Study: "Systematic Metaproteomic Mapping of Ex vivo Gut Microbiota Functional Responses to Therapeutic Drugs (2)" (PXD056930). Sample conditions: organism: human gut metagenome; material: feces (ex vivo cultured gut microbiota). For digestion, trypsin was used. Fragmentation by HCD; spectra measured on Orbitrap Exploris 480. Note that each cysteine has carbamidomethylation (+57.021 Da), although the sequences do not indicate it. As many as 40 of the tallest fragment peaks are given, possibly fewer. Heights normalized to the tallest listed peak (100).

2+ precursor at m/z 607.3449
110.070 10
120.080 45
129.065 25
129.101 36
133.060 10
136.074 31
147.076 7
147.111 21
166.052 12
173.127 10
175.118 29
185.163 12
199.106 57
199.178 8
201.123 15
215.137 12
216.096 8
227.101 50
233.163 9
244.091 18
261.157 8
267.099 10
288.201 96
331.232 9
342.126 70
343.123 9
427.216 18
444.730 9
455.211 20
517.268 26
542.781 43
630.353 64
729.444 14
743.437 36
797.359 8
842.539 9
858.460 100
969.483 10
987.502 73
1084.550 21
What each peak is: 147.11 [y1] | 331.23 [y3] | 729.44 [y7] | 129.07 [b2] | 244.09 [b3] | 129.10 [y1-H2O] | 216.10 [a3]
Interpretation: GADQLDALVAIK 85%; or anything else 15%
Monoisotopic mass: 1212.6714 Da
Matched intensity: 12%
Termini: one end was not made by the enzyme
Residues the ladder does not order: G1-A2, Q4-L5, D6-V9, A10-I11